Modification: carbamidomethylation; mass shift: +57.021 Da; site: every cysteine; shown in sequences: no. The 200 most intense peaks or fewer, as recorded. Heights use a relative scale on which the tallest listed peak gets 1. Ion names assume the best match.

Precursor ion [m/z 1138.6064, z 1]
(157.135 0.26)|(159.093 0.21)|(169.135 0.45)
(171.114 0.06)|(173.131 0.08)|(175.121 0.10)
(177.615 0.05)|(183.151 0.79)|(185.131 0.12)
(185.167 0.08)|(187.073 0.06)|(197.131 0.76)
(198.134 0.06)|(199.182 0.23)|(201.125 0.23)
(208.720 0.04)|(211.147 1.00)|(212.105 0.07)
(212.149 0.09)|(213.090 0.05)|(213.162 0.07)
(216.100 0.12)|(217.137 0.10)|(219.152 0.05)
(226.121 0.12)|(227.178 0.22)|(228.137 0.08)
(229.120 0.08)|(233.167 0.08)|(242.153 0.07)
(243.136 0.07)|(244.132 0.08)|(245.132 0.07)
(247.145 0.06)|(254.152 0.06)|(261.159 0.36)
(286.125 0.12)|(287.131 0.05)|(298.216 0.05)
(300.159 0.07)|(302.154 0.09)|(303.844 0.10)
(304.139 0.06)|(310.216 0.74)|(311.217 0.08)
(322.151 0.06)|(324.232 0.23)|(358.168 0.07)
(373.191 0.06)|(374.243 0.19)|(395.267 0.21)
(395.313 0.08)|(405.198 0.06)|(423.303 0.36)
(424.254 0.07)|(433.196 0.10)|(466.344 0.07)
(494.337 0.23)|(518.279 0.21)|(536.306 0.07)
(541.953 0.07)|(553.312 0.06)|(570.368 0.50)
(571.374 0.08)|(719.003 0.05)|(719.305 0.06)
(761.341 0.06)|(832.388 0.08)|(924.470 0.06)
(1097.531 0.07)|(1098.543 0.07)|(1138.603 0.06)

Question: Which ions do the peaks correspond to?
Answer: y1 +R 175.121 | b2 +LP 211.147 | b3 +V 310.216 | b4 +I 423.303 | b5 +F 570.368 | a2 183.151 | precursor 1138.603 | b2+i 212.149 | b3+i 311.217 | b5+i 571.374

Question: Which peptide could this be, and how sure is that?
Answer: LPVIFQVS[+79.9663]R - 0.99

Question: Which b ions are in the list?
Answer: b2, b3, b4 and b5.